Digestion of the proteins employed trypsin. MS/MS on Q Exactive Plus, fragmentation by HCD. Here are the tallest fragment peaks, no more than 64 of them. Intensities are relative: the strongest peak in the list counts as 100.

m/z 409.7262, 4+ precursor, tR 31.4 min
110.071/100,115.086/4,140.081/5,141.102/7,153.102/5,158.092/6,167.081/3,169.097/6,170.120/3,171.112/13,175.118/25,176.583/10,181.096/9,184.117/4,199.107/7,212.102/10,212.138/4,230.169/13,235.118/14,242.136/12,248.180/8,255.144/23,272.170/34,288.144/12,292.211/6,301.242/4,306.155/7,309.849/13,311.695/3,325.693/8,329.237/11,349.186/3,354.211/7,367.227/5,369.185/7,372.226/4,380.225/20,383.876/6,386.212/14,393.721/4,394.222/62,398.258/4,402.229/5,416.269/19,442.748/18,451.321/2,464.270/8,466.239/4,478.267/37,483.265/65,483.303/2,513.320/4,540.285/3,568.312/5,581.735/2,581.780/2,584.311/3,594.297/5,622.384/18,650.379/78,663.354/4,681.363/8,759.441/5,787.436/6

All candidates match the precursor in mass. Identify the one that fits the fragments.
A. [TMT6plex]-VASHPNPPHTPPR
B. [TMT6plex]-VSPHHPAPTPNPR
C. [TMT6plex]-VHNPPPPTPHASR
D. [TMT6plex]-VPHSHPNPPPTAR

Candidate B: [TMT6plex]-VSPHHPAPTPNPR. Matched fragment ions of the b and y series: 4 for A, 16 for B, 2 for C and 7 for D.

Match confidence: 0.99
Peak annotations:
H immonium 110.071
internal-PA-28 141.102
y1-17 158.092
internal-PA 169.097
internal-PT-28 171.112
y1 175.118
internal-PT-18 181.096
internal-PT 199.107
internal-PN 212.102
tag ion 230.169
internal-PH 235.118
y4^2 242.136
y2-17 255.144
y2 272.170
a1 301.242
internal-HPA 306.155
b4^2 325.693
b1 329.237
y3-17 369.185
y3 386.212
b5^2 394.222
b2-18 398.258
b2 416.269
b6^2 442.748
y4-17 466.239
b7^2 478.267
y4 483.265
b3 513.320
b9-18^2 568.312
y5 584.311
a4 622.384
b4 650.379
y6-18 663.354
y6 681.363
a5 759.441
b5 787.436